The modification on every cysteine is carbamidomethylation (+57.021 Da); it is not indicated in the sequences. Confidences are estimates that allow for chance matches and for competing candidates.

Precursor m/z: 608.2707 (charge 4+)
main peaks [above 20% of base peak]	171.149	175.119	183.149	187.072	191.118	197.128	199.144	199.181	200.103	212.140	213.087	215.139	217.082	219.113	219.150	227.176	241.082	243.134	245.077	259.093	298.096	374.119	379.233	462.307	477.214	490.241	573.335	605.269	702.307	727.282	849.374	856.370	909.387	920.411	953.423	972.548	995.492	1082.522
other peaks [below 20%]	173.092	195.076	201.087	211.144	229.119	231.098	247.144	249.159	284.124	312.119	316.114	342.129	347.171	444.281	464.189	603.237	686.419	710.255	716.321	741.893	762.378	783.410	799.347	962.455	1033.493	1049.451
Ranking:
  ADEEAFVSDRDELPGGHDWER (high)
Modified residues: none
Calculated monoisotopic mass: 2429.0520 Da
Explained intensity: 28%
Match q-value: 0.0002
Neutral mass: 2429.054 Da
Order not fixed by the main ion series: A1-D2, E4-L13, G16-H17, W19-E20
Labelled peaks: 175.119 = y1; 490.241 = y3; 605.269 = y4; 799.347 = y6; 856.370 = y7; 953.423 = y8; 477.214 = y8 2+; 187.072 = b2; 316.114 = b3; 374.119 = internal DEE; 464.189 = internal PGGHD

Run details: The peptides result from digestion with trypsin. MS/MS acquired on Q Exactive.